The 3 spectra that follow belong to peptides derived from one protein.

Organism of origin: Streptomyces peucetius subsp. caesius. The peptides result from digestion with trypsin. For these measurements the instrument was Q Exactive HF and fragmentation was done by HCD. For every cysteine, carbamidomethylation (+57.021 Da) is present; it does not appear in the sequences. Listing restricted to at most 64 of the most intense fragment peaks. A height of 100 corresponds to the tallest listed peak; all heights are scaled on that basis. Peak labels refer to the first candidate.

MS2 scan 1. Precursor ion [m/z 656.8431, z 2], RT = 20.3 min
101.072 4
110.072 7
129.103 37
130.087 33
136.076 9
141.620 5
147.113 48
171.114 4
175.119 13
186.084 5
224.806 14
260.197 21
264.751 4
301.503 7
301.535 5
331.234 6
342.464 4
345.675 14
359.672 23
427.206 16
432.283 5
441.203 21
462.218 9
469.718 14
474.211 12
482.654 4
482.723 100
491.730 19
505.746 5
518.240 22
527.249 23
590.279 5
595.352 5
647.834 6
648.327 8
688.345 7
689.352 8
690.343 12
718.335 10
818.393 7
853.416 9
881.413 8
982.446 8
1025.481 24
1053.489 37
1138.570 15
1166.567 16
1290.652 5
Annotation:
147.11 → y1
260.20 → y2
331.23 → y3
432.28 → y4
595.35 → y5
462.22 → b4
590.28 → b5
718.34 → b6
359.67 → b6²⁺
881.41 → b7
441.20 → b7²⁺
982.45 → b8
491.73 → b8²⁺
1053.49 → b9
527.25 → b9²⁺
1166.57 → b10
129.10 → y1-H2O
130.09 → y1-NH3
482.72 → b8-H2O²⁺
518.24 → b9-H2O²⁺
690.34 → a6
1138.57 → a10
647.83 → precursor-H2O²⁺
648.33 → precursor-NH3²⁺
101.07 → immonium Q
110.07 → immonium H
136.08 → immonium Y
Suggested sequence: (-17.03)-QGHRQQYTAIK, probability 0.99

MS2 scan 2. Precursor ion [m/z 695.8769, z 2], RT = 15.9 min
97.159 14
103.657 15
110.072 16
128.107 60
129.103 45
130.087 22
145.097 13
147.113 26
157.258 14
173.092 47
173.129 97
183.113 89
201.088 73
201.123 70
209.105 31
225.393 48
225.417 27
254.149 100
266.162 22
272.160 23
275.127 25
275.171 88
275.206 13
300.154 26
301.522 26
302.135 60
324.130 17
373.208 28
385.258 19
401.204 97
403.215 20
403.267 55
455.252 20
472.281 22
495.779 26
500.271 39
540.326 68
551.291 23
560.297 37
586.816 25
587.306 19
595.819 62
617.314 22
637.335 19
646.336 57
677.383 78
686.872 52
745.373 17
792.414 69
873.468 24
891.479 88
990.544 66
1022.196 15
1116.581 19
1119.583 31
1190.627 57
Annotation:
147.11 → y1
275.17 → y3
403.27 → y4
540.33 → y5
677.38 → y6
792.41 → y7
891.48 → y8
990.54 → y9
495.78 → y9²⁺
1119.58 → y10
560.30 → y10²⁺
1190.63 → y11
595.82 → y11²⁺
646.34 → y12²⁺
201.12 → b2
272.16 → b3
401.20 → b4
500.27 → b5
1116.58 → b10
587.31 → b11²⁺
129.10 → y1-H2O
130.09 → y1-NH3
385.26 → y4-H2O
873.47 → y8-H2O
551.29 → y10-H2O²⁺
586.82 → y11-H2O²⁺
637.34 → y12-H2O²⁺
183.11 → b2-H2O
254.15 → b3-H2O
173.13 → a2
373.21 → a4
686.87 → precursor-H2O²⁺
145.10 → int(TA-CO)
173.09 → int(TA)
201.09 → int(AE)
266.16 → int(HK)
275.13 → int(HH)
300.15 → int(AEV)
302.14 → int(TAE)
110.07 → immonium H
Suggested sequence: VTAEVVDHHKGAK, probability 0.99

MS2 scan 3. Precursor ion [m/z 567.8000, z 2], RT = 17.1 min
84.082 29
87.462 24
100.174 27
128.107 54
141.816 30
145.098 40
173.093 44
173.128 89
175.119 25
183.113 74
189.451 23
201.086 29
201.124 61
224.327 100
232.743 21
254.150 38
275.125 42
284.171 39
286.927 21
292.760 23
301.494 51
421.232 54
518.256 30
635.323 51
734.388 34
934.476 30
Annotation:
284.17 → y2
421.23 → y3
635.32 → y5
734.39 → y6
934.48 → y8
518.26 → y9²⁺
201.12 → b2
183.11 → b2-H2O
254.15 → b3-H2O
173.13 → a2
145.10 → int(TA-CO)
173.09 → int(TA)
201.09 → int(AE)
275.13 → int(HH)
84.08 → immonium K-NH3
Suggested sequence: VTAEVVDHHK, probability 0.99

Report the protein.
Large ribosomal subunit protein bL21 (rplU, A0ABY6I552).

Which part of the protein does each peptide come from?
VTAEVVDHHK (59-68), VTAEVVDHHKGAK (59-71), QGHRQQYTAIK (87-97).

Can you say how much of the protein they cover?
Coverage = 24/106 residues = 23%.